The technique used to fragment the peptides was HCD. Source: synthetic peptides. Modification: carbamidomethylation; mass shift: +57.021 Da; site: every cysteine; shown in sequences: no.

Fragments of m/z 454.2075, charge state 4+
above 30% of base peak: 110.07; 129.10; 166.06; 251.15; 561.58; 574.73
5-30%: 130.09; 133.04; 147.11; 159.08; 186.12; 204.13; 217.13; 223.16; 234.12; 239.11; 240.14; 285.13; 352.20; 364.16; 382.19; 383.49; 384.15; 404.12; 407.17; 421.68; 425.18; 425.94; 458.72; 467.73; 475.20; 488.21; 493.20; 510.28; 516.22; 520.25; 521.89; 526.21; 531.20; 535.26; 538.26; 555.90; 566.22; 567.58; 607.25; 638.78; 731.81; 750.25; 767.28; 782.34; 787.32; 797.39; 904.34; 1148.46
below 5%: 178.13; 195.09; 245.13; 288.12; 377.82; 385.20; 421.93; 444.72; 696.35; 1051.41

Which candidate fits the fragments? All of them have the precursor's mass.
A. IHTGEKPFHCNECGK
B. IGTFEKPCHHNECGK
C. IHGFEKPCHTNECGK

The answer is IHTGEKPFHCNECGK, option A.

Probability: 0.99
Fragment assignments:
imm. H	110.07
y1-H2O	129.10
y1-NH3	130.09
imm. C(cam)	133.04
y1	147.11
int. TG	159.08
y2-H2O	186.12
y2	204.13
int. PF-CO	217.13
a2	223.16
int. HT	239.11
int. PF	245.13
b2	251.15
int. FH	285.13
int. TGE	288.12
b3	352.20
y3	364.16
int. PFH	382.19
y9^3	383.49
y6^2	384.15
int. CNE	404.12
int. HTGE	425.18
y14^4	425.94
y4-H2O	475.20
y12^3	488.21
y4	493.20
b5-H2O	520.25
y13^3	521.89
y8^2	526.21
b5	538.26
y9-NH3^2	566.22
y14^3	567.58
y9^2	574.73
y5	607.25
y10^2	638.78
y12^2	731.81
y6-NH3	750.25
y6	767.28
y13^2	782.34
y7	904.34
y8	1051.41
y9	1148.46